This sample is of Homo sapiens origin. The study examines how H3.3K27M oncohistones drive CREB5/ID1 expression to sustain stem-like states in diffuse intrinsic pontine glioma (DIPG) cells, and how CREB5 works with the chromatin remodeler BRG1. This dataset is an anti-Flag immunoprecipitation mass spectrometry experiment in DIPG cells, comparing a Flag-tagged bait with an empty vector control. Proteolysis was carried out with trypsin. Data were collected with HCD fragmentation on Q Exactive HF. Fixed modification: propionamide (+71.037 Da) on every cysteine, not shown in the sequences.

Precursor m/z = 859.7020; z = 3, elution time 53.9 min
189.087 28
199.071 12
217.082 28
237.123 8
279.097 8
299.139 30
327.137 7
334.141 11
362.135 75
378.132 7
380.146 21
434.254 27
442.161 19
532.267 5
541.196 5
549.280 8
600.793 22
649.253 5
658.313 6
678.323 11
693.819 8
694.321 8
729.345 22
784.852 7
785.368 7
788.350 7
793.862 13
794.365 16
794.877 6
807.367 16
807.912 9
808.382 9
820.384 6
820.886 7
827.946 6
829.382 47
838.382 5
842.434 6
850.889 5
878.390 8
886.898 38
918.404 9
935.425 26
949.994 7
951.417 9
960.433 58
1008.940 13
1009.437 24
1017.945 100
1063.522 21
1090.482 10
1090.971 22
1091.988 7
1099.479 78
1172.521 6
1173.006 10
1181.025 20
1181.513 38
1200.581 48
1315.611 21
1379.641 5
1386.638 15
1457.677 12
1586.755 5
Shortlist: {"DTYYDFDAEAADHKQEEDMKR": "almost certain, 99%"}
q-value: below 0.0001 | Species: Homo sapiens | Observed mass: 2576.084 Da
What each peak is: a2 at 189.09, b2-H2O at 199.07, b2 at 217.08, internal YD at 279.10, internal YY-CO at 299.14, internal YY at 327.14, internal FDA at 334.14, b3-H2O at 362.14, internal DFD at 378.13, b3 at 380.15, y3 at 434.25, internal YYD at 442.16, y8++ at 532.27, internal YDFD at 541.20, y4 at 549.28, y9++ at 600.79, y10++ at 658.31, y5 at 678.32, y11++ at 693.82, y11++ isotope at 694.32, y12++ at 729.35, y13-H2O++ at 784.85, y13++ at 793.86, y13++ isotope at 794.37, y6 at 807.37, y14-H2O++ at 820.38, y14-H2O++ isotope at 820.89, y14++ at 829.38, y15-NH3++ at 878.39, y15++ at 886.90, y7-NH3 at 918.40, y7 at 935.43, y16-H2O++ at 951.42, y16++ at 960.43, y17-H2O++ at 1008.94, y17-NH3++ at 1009.44, y17++ at 1017.95, y8 at 1063.52, y18-H2O++ at 1090.48, y18-NH3++ at 1090.97, y18++ at 1099.48, y9 at 1200.58, y10 at 1315.61, y11 at 1386.64, y12 at 1457.68